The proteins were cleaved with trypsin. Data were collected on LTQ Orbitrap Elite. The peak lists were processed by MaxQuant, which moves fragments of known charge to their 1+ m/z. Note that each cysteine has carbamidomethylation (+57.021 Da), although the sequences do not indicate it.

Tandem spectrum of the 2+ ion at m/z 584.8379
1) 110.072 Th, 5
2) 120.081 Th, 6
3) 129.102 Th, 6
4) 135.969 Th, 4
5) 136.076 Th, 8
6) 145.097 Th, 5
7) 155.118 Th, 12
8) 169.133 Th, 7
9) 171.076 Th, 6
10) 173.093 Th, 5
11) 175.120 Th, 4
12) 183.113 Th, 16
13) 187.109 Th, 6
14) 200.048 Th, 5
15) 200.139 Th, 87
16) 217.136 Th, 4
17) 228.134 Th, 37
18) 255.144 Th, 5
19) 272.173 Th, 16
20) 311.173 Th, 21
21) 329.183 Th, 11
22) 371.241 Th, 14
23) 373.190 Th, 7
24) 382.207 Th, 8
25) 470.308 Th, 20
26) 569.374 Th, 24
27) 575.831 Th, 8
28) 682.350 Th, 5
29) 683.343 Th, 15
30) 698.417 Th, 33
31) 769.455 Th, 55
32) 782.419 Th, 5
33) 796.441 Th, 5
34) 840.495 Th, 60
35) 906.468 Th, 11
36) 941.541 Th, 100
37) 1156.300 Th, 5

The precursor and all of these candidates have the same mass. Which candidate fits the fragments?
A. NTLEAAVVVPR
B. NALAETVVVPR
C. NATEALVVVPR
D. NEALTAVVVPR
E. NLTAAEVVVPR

E
Ion matches (b and y): 7 for A, 5 for B, 5 for C, 5 for D and 11 for E.

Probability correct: 99%
Annotated peaks: internal TA-CO (145.097), internal TA (173.093), y1 (175.120), a2 (200.139), b2 (228.134), y2-NH3 (255.144), y2 (272.173), b3-H2O (311.173), b3 (329.183), y3 (371.241), b4-H2O (382.207), y4 (470.308), y5 (569.374), precursor-H2O++ (575.831), b7-NH3 (682.350), y6 (698.417), y7 (769.455), y8 (840.495), y9 (941.541)